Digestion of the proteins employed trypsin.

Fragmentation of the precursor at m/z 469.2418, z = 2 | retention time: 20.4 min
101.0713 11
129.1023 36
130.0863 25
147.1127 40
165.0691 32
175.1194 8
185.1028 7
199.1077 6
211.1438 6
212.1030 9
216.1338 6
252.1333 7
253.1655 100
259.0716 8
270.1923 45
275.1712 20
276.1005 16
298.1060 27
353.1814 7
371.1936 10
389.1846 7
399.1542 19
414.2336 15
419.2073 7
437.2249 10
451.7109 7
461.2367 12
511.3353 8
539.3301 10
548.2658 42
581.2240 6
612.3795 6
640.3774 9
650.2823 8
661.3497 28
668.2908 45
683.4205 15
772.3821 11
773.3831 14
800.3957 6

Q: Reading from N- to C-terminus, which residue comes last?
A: K = lysine.

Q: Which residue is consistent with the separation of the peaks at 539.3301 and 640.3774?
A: A difference of 101.0473 is observed; it matches threonine (T), residue mass 101.0477.

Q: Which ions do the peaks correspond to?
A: [(147.1127, "y1"), (298.1060, "y2"), (399.1542, "y3"), (668.2908, "y6"), (270.1923, "b2"), (539.3301, "b5"), (640.3774, "b6"), (129.1023, "y1-H2O"), (130.0863, "y1-NH3"), (650.2823, "y6-H2O"), (253.1655, "b2-NH3"), (511.3353, "a5"), (612.3795, "a6"), (199.1077, "internal PT"), (371.1936, "internal PTAT")]

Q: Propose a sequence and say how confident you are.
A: LRPTATC[+47.9847]K
Estimated confidence: 0.90

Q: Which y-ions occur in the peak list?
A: y1, y2, y3 and y6.

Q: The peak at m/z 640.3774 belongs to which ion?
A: Peak at m/z 640.3774, assigned b6: the first 6 residues (LRPTAT), charge 1+.

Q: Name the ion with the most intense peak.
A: That peak, m/z 253.1655, is b2-NH3: the first 2 residues (LR), charge 1+ after loss of ammonia.